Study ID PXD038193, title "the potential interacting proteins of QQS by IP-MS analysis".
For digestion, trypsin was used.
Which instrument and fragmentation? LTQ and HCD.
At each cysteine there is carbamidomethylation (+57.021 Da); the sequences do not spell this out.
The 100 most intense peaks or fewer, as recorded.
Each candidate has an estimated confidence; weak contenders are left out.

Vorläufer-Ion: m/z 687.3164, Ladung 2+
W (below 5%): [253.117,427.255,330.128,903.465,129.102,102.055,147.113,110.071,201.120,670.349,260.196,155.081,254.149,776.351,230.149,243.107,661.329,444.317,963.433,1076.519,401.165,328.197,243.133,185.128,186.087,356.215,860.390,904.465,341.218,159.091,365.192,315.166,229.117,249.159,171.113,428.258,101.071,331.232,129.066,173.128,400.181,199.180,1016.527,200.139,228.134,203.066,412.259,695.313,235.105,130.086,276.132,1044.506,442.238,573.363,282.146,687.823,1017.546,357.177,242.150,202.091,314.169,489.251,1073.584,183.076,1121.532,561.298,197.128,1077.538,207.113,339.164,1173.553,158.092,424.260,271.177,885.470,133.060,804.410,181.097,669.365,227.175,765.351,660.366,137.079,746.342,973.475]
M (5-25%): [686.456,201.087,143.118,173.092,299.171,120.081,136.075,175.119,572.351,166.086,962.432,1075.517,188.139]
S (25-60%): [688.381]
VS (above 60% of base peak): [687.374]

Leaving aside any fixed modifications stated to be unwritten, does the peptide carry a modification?
Modifications to report: none.

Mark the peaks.
b2 at 201.087 | a2 at 173.092 | AIN internal at 299.171 | imm. F at 120.081 | y1 at 166.086 | y2 at 253.117 | b3 at 330.128 | imm. E at 102.055 | imm. H at 110.071 | b4 at 401.165 | y8 at 860.390 | INH internal at 365.192 | y2-18 at 235.105 | y10 at 1044.506 | LGAD internal at 357.177 | LGA internal at 242.150 | b2 M+1 at 202.091 | EAI internal at 314.169 | b2-18 at 183.076 | b11 at 1121.532 | y11 at 1173.553 | b7 at 765.351 | y7 at 746.342 | y9 at 973.475

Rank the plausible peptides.
AEEAINHLGADSF
Reliability: 99%

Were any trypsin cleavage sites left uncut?
The peptide contains none.

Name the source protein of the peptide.
Probable cinnamyl alcohol dehydrogenase 9 (CAD9, P42734), residues 220 to 232.